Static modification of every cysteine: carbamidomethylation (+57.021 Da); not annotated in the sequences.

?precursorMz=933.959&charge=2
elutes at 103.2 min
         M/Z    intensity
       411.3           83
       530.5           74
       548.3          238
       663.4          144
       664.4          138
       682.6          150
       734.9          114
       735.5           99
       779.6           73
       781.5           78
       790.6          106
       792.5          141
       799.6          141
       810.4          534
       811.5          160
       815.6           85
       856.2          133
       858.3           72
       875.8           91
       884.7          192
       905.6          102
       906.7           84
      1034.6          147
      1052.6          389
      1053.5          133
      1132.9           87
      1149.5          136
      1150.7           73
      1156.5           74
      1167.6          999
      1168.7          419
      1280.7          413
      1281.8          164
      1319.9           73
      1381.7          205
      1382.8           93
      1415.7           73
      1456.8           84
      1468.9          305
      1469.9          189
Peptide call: VGLESTIDEIFDHTYK 0.99
Intensity explained: 85% | Backbone bonds with an ion: 13 of 15 | From protein: Pyruvate dehydrogenase E1 component subunit alpha (pdhA, Q601D7) | Position in protein: 338-353 | Observed mass: 1865.903 Da | Peptide ends: one end was not made by the enzyme | Order not shown by the fragments: E9-I10, Y15-K16
Ion assignments:
mz,ion
411.3,y3
530.5,y4-H2O
548.3,y4
663.4,y5
734.9,y12 2+
779.6,b14 2+
790.6,y13-H2O 2+
792.5,y6-H2O
799.6,y13 2+
810.4,y6
811.5,y6 13C
815.6,b8
856.2,y14 2+
884.7,y15 2+
905.6,y7-H2O
1034.6,y8-H2O
1052.6,y8
1053.5,y8 13C
1149.5,y9-H2O
1167.6,y9
1168.7,y9 13C
1280.7,y10
1281.8,y10 13C
1381.7,y11
1382.8,y11 13C
1456.8,b13
1468.9,y12
1469.9,y12 13C

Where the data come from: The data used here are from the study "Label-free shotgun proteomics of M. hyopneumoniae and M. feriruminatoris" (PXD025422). Organisms in this study: Mesomycoplasma hyopneumoniae 232 and Mycoplasma feriruminatoris. Digestion: trypsin. Precursors were fragmented using CID; instrument: LTQ Orbitrap Velos. Fragment tolerance: 0.5 m/z.